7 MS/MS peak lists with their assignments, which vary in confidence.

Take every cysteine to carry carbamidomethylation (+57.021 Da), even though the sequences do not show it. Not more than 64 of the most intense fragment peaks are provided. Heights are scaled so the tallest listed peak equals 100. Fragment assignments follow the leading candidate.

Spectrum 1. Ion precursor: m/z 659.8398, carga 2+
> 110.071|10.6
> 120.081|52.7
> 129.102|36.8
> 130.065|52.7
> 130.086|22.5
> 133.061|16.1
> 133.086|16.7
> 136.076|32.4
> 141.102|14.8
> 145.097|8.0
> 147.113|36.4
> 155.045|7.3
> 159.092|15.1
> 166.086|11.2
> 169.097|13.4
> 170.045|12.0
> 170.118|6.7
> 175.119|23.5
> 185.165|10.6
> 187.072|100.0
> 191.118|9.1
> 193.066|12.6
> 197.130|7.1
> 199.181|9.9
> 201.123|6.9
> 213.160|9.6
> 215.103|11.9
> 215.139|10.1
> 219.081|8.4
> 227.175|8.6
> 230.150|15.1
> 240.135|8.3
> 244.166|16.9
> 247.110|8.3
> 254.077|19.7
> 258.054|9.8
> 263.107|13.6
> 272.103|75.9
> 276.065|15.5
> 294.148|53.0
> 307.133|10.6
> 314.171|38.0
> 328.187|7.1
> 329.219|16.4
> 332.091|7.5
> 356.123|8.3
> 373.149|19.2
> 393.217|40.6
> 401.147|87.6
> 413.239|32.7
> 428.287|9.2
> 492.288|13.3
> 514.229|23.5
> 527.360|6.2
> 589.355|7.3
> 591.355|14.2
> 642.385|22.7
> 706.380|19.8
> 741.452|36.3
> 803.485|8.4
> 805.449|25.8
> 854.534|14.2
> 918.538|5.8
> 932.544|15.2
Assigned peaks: nothing assigned
Rank 1: unknown

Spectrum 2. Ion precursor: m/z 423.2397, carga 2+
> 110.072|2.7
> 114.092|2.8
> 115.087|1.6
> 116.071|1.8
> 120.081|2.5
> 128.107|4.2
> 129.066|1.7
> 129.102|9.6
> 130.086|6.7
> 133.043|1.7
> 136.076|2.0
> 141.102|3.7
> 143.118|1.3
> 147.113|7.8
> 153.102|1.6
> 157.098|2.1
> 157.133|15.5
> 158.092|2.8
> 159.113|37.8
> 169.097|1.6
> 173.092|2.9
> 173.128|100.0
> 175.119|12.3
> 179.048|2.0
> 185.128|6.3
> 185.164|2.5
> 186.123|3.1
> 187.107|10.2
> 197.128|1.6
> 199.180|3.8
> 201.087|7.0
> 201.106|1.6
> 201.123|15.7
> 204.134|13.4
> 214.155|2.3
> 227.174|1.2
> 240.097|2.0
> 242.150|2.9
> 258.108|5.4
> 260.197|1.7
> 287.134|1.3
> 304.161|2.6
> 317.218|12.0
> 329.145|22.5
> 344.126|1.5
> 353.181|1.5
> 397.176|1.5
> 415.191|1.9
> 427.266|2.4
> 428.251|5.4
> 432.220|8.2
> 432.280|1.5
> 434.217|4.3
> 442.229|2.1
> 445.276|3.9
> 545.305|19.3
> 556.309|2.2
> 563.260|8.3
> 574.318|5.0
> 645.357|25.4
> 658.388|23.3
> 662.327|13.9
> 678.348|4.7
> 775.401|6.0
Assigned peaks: 147.11 [y_1] | 204.13 [y_2] | 317.22 [y_3] | 445.28 [y_4] | 574.32 [y_5] | 645.36 [y_6] | 201.12 [b_2] | 129.10 [y_1-H2O] | 130.09 [y_1-NH3] | 186.12 [y_2-H2O] | 187.11 [y_2-NH3] | 427.27 [y_4-H2O] | 428.25 [y_4-NH3] | 556.31 [y_5-H2O] | 173.13 [a_2] | 157.13 [LA-CO internal] | 173.09 [AE-CO internal] | 185.13 [LA internal] | 201.09 [AE internal] | 214.16 [QI-CO internal] | 240.10 [EQ-H2O internal] | 242.15 [QI internal] | 258.11 [EQ internal] | 329.15 [AEQ internal] | 442.23 [LAEQ internal]
Rank 1: SLAEQIGK
Estimated confidence: 0.98
Lower-ranked matches: none found
Calculated mass: 844.4654 Da
Explained intensity: 60%
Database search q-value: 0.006

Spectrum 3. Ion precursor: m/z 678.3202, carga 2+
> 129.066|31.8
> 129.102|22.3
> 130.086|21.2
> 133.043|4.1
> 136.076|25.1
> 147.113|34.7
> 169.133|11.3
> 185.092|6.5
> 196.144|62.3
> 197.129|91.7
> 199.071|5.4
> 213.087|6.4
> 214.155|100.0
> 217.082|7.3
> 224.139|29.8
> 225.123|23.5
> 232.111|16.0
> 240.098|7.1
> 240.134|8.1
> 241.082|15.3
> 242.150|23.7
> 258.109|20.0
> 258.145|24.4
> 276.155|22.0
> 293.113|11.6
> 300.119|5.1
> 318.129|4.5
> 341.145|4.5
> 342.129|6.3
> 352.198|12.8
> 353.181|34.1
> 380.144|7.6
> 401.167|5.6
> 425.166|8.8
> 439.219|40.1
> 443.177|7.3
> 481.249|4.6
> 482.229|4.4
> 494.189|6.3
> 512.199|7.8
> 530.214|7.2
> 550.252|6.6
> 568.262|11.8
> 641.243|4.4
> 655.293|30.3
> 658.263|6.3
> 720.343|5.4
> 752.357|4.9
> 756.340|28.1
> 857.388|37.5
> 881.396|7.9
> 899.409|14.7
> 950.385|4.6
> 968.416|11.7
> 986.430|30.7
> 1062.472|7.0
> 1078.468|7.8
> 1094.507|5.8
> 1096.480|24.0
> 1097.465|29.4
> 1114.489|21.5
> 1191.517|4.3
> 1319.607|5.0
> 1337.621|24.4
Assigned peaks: 986.43 [y_9] | 1114.49 [y_10] | 242.15 [b_2] | 968.42 [y_9-H2O] | 1096.48 [y_10-H2O] | 1097.47 [y_10-NH3] | 224.14 [b_2-H2O] | 225.12 [b_2-NH3] | 352.20 [b_3-H2O] | 353.18 [b_3-NH3] | 214.16 [a_2]
Rank 1: QIQDNESHASAR
Estimated confidence: 0.60
Lower-ranked matches: none found

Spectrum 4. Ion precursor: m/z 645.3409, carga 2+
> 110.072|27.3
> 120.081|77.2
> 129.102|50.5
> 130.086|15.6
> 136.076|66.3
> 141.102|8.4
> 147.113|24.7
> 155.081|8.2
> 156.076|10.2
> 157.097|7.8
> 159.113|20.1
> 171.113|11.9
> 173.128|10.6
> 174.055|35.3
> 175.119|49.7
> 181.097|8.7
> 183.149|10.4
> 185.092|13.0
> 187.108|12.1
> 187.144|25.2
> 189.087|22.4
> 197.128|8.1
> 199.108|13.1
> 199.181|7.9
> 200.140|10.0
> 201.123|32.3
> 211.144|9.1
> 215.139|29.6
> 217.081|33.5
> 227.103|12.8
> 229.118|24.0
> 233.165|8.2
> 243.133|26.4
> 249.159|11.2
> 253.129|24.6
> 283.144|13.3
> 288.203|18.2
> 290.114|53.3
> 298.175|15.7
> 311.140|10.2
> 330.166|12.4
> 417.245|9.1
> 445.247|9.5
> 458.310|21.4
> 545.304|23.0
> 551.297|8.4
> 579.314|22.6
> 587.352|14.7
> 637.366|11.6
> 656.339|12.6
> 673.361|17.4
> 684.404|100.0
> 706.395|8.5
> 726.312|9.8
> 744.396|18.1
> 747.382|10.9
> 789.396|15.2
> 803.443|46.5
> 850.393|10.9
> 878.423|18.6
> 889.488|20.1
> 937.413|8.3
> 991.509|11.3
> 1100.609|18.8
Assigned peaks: nothing assigned
Rank 1: none found

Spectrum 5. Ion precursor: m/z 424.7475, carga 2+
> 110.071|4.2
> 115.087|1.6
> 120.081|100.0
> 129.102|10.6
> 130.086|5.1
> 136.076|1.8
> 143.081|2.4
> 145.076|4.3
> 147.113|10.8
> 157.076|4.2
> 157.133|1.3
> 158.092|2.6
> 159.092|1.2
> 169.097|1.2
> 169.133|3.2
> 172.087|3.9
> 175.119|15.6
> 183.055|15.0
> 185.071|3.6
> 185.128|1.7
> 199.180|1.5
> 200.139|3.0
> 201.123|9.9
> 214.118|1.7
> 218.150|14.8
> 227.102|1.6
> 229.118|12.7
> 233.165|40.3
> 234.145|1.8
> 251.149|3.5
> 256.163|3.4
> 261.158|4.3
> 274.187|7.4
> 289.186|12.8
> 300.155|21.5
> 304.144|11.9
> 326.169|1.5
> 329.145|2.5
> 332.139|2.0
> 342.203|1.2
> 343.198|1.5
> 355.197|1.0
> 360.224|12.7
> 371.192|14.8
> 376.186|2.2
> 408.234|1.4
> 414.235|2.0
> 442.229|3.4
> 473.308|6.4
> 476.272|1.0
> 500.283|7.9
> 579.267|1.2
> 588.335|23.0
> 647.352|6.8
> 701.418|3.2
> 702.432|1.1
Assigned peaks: 147.11 [y_1] | 218.15 [y_2] | 289.19 [y_3] | 360.22 [y_4] | 473.31 [y_5] | 588.34 [y_6] | 701.42 [y_7] | 261.16 [b_2] | 376.19 [b_3] | 129.10 [y_1-H2O] | 130.09 [y_1-NH3] | 200.14 [y_2-H2O] | 201.12 [y_2-NH3] | 343.20 [y_4-NH3] | 233.17 [a_2] | 115.09 [AA-CO internal] | 143.08 [AA internal] | 157.13 [IA-CO internal] | 185.13 [IA internal] | 214.12 [AAA internal] | 229.12 [ID internal] | 256.16 [IAA internal] | 300.16 [DIA internal] | 342.20 [IDI internal] | 371.19 [DIAA internal] | 120.08 [immonium F]
Rank 1: FIDIAAAK
Estimated confidence: 0.98
Lower-ranked matches: none found
Calculated mass: 847.4804 Da
Explained intensity: 73%
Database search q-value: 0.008

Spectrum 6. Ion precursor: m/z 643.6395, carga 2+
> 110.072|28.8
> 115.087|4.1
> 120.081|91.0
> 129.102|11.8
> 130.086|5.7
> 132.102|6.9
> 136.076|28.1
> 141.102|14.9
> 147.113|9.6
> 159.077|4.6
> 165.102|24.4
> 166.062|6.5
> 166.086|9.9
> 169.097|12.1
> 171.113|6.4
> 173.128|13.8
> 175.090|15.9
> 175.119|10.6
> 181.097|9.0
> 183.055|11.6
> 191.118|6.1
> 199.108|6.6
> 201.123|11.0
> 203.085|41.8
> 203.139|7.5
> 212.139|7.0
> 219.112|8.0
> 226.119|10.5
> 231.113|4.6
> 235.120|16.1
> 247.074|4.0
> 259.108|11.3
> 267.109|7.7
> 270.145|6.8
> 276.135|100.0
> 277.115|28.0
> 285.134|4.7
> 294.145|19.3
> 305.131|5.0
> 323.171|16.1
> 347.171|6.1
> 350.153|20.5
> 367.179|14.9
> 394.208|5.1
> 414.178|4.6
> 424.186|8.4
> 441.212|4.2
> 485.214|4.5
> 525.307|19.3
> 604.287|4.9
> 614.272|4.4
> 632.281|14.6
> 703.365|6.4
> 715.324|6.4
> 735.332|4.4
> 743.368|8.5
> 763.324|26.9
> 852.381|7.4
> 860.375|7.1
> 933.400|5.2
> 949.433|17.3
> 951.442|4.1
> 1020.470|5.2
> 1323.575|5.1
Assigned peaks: nothing assigned
Rank 1: unknown

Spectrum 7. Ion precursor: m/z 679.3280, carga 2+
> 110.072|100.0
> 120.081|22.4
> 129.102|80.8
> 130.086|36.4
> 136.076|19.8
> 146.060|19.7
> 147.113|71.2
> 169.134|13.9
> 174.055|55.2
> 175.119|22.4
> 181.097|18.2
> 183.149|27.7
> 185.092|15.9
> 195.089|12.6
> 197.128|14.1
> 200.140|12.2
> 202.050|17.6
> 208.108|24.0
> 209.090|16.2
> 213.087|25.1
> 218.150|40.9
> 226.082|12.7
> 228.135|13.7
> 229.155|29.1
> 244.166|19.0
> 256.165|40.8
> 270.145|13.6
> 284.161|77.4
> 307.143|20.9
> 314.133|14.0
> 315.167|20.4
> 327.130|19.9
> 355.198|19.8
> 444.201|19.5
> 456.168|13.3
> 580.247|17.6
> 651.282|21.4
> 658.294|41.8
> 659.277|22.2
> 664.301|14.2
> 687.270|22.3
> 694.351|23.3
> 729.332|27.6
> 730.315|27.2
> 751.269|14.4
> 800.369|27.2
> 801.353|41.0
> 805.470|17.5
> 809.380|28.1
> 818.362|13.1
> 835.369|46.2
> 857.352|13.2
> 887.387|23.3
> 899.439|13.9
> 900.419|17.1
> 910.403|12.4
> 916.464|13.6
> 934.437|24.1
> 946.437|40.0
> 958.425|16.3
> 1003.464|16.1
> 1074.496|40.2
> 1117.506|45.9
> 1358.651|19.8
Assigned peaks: nothing assigned
Rank 1: no peptide assigned

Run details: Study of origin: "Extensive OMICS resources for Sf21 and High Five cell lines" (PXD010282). The study's record names Spodoptera frugiperda and Trichoplusia ni. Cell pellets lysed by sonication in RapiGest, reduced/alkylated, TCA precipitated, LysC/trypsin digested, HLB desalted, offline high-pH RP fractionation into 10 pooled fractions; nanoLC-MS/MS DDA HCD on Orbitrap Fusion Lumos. The digest was prepared with trypsin. Fragment m/z values are singly charged equivalents where a charge could be assigned, and as recorded otherwise.